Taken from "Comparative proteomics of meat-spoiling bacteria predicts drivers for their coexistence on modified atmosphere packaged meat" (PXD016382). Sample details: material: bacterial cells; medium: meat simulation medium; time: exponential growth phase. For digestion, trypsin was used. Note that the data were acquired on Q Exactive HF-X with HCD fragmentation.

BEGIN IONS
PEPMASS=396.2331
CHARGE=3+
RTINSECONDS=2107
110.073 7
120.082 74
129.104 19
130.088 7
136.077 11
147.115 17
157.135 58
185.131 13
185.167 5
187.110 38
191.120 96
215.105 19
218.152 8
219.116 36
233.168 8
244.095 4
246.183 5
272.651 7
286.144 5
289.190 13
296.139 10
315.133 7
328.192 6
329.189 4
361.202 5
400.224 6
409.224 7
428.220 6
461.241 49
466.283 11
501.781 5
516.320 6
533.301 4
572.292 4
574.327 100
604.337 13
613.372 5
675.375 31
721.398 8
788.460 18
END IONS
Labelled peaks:
m/z 147.115: y1 +K
m/z 533.301: y4 +EKE
m/z 604.337: y5 +A
m/z 675.375: y6 +A
m/z 788.460: y7 +I
m/z 501.781: y9 2+ +DV
m/z 185.131: b2 +AI
m/z 129.104: y1-H2O
m/z 130.088: y1-NH3
m/z 329.189: y6-H2O 2+
m/z 157.135: a2
m/z 328.192: int IDV
m/z 400.224: int AAEK
Assignment: AIDVIAAEKEK, 99%
PTMs: none
Formula: C52H91N13O18
Monoisotopic mass: 1185.6605 Da
Precursor error: +14.3 ppm
Explained intensity: 27%
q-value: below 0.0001
Protein: Ribosome-recycling factor (frr, A0A9Q3XV04)
Position in protein: 166-176
Taxon: Leuconostoc gasicomitatum
Probably co-isolated: GTHIYPGVNVK/3 at m/z 395.56, with y2 246.183, b3 296.139, b4 409.224, y5 516.320, b5 572.292, y6 613.372